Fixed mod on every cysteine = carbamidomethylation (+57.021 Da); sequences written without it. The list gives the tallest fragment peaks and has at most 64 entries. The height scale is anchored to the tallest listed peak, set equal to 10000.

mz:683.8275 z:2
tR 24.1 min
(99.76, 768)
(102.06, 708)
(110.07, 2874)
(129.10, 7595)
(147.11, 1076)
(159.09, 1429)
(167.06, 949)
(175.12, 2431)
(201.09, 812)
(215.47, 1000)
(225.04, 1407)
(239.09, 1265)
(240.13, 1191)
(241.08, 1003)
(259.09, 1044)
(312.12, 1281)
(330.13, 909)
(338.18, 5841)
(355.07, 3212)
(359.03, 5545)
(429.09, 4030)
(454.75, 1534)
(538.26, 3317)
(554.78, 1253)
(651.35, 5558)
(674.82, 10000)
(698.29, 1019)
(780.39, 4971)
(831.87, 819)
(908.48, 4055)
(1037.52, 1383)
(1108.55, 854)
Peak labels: {"175.12": "y1 +R", "338.18": "y2 +Y", "538.26": "y4 +AE", "651.35": "y5 +I", "780.39": "y6 +E", "908.48": "y7 +K", "454.75": "y7++", "1037.52": "y8 +E", "1108.55": "y9 +A", "554.78": "y9++", "259.09": "b2 +EE", "330.13": "b3 +A", "241.08": "b2-H2O", "312.12": "b3-H2O", "698.29": "b6-H2O", "102.06": "a1", "674.82": "prec-H2O++", "201.09": "internal-EA"}
Candidate peptides:
  EEAEKEIAEYR | very high, 99%
Theoretical neutral mass: 1365.6412 Da

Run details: Proteins were subjected to digestion with trypsin. Acquired on Q Exactive HF.